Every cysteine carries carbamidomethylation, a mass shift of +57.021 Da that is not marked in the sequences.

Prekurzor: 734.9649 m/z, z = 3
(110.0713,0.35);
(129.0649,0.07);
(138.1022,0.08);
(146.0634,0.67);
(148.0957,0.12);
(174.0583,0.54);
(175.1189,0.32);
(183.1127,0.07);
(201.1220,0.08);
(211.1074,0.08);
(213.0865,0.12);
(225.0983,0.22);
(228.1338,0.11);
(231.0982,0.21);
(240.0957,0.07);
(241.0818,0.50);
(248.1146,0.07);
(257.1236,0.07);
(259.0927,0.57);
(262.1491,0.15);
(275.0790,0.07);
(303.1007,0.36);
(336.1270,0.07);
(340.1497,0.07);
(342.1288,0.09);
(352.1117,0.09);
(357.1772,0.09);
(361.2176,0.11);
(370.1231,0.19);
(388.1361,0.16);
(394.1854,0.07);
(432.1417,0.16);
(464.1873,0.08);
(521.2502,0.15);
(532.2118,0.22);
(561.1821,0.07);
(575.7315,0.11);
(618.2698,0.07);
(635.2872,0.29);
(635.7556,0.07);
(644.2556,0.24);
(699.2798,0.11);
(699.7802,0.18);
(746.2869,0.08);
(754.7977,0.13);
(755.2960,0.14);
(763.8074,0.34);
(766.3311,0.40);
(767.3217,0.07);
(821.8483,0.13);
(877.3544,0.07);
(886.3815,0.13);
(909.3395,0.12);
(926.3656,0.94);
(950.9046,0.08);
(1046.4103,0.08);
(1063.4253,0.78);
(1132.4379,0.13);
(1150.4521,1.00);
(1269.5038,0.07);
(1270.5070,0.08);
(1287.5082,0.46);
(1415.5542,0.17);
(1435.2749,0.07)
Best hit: (+42.01)-MEEEVQQHSHCMNCVSR
ID confidence: secure, 99%
Other candidates: none found
Precursor mass error: +0.8 ppm | Matched intensity: 88% | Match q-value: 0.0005 | Taxon: Mus musculus | Precursor neutral mass: 2201.873 Da
Interpreted peaks:
1150.4521,y9
926.3656,y7
1063.4253,y8
146.0634,a1
259.0927,internal EE
174.0583,b1
241.0818,internal EE-18
1287.5082,y10
766.3311,y6
303.1007,b2
110.0713,immonium H
763.8074,y12-17(2+)
175.1189,y1
635.2872,y5
644.2556,y10(2+)
225.0983,internal HS
532.2118,y8(2+)
231.0982,internal EE-28
370.1231,internal EEE-18
699.7802,y11-17(2+)
1415.5542,y11
432.1417,b3
388.1361,internal EEE
262.1491,y2
521.2502,y4
821.8483,y13(2+)
1132.4379,y9-18
886.3815,y14(2+)
909.3395,y7-17
361.2176,y3
575.7315,y9(2+)
699.2798,y11-18(2+)
228.1338,internal VQ
357.1772,internal EVQ
1270.5070,y10-17
950.9046,y15(2+)
1046.4103,y8-17
561.1821,b4
877.3544,y14-18(2+)
275.0790,internal NC
618.2698,y5-17
257.1236,internal QQ
394.1854,internal QQH
635.7556,y10-17(2+)
1269.5038,y10-18

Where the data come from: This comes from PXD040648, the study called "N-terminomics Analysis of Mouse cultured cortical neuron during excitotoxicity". Taxon: Mus musculus. Sample conditions: strain: C57BL/6; material: primary cortical neurons (embryonic, 7 days in vitro); medium: neurobasal medium with B27; extract: N-terminal peptide enrichment (TAILS); fraction: fraction 2. Peptides were produced with trypsin as the protease. MS2 spectra: HCD, acquired on LTQ Orbitrap.